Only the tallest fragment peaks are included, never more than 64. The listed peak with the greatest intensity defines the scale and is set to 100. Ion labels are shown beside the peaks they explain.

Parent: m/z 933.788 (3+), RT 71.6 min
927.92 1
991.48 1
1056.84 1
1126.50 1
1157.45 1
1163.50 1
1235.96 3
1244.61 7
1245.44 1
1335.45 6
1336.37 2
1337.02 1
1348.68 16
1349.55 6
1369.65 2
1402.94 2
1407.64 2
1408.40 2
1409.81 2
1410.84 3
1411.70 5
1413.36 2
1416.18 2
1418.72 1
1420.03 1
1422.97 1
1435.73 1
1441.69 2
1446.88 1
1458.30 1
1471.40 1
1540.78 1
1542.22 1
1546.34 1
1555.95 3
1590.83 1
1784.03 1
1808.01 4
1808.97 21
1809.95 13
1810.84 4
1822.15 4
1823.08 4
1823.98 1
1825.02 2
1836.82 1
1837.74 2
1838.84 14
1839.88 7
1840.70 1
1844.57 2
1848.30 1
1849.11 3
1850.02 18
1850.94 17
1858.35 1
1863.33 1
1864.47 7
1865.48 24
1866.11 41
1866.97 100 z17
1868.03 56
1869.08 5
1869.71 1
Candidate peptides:
  AQEAM(ox)PATTGEDC(cam)LPLQGQEPLVISK (confidence 60%)

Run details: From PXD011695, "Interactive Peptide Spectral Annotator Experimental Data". Species in the dataset: Saccharomyces cerevisiae and Mus musculus. Recorded for this sample: method: ETD fragmentation. The sample was digested using trypsin. These are ETD spectra. Fragments were measured at unit resolution, so match them within 0.5 m/z.